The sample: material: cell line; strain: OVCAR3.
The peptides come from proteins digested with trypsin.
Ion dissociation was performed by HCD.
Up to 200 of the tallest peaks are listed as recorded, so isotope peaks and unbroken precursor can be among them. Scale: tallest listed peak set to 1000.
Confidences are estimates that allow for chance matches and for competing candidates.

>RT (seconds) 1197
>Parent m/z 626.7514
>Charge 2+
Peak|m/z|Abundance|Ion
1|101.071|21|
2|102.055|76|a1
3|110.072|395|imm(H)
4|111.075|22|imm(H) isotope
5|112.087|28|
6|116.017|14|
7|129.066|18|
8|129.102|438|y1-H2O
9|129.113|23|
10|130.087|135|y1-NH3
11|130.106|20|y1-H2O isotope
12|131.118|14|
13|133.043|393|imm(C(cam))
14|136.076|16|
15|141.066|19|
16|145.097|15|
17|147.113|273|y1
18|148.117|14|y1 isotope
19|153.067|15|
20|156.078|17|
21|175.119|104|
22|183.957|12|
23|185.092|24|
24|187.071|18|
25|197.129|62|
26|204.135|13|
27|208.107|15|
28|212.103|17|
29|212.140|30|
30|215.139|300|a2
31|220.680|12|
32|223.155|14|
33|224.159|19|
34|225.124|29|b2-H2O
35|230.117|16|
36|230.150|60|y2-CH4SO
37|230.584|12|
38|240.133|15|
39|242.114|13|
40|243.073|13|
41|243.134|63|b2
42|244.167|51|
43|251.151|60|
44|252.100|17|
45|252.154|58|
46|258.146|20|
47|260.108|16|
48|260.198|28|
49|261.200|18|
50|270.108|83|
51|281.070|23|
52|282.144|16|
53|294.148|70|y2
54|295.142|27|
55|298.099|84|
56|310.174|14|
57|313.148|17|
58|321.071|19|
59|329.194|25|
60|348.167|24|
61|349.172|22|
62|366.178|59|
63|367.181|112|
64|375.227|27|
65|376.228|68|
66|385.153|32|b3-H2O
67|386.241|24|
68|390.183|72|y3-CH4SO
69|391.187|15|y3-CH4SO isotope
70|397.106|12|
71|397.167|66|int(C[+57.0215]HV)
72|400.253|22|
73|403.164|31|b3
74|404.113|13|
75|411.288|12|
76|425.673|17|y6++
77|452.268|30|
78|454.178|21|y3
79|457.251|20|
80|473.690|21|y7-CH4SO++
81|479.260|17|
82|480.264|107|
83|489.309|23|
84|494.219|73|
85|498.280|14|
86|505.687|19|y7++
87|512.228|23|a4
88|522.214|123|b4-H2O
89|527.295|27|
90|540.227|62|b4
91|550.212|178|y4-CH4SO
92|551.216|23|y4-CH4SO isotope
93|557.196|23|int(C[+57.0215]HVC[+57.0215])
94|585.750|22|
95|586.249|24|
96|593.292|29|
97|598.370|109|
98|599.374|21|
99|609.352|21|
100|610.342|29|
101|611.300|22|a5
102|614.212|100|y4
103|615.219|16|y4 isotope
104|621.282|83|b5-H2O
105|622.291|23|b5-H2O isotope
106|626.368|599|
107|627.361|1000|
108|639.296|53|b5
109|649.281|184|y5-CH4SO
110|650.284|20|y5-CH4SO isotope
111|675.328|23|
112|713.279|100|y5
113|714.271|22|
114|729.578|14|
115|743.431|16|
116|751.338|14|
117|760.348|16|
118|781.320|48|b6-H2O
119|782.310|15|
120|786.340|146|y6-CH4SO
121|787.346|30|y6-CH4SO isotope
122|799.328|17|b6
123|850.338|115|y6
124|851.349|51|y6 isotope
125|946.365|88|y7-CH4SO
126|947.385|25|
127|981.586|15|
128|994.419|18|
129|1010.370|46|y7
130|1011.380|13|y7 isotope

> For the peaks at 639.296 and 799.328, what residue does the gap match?
Peak-to-peak difference 160.032; matches cysteine (C) with carbamidomethylation, residue mass 160.031.

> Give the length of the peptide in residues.
Its length is 9 residues.

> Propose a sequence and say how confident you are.
#1 ELC[+57.0215]HVC[+57.0215]C[+57.0215]M[+15.9949]K | 0.99

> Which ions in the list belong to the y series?
y1, y2, y3, y4, y5, y6 and y7.

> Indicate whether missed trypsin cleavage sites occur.
No missed cleavages.

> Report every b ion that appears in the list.
b2, b3, b4, b5 and b6.

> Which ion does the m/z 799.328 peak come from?
m/z 799.328, ion b6, the first 6 residues (ELCHVC), charge 1+.